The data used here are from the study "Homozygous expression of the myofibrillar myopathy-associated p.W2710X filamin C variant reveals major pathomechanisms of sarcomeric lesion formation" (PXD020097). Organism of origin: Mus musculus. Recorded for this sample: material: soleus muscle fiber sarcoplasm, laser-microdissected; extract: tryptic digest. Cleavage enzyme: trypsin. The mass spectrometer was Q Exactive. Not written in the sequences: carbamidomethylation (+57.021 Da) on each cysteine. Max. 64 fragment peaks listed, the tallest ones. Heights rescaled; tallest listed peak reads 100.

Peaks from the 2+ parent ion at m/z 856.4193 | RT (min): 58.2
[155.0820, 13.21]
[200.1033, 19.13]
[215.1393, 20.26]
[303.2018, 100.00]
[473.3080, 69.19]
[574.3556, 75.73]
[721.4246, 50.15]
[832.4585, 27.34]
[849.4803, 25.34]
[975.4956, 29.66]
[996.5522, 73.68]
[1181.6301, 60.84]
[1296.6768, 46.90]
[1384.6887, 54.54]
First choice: AGAESDGQFQFTGIK[+27.9949]K - 85%
PTMs: formylation on K15
Molecular formula: C75H114N20O26
Calculated mass: 1710.8213 Da
Mass error: +1.6 ppm
Intensity explained: 75%
Bonds covered: 8 of 15
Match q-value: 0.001
Precursor neutral mass: 1710.824 Da
Residues whose order the peaks leave open: A1-A3, E4-D6, G7-Q8, G13-I14, K15-K16
Peak assignments: b3+ 200.1033; y2+ 303.2018; y4+ 473.3080; y5+ 574.3556; y6+ 721.4246; y7-NH3+ 832.4585; y7+ 849.4803; y8+ 996.5522; y10+ 1181.6301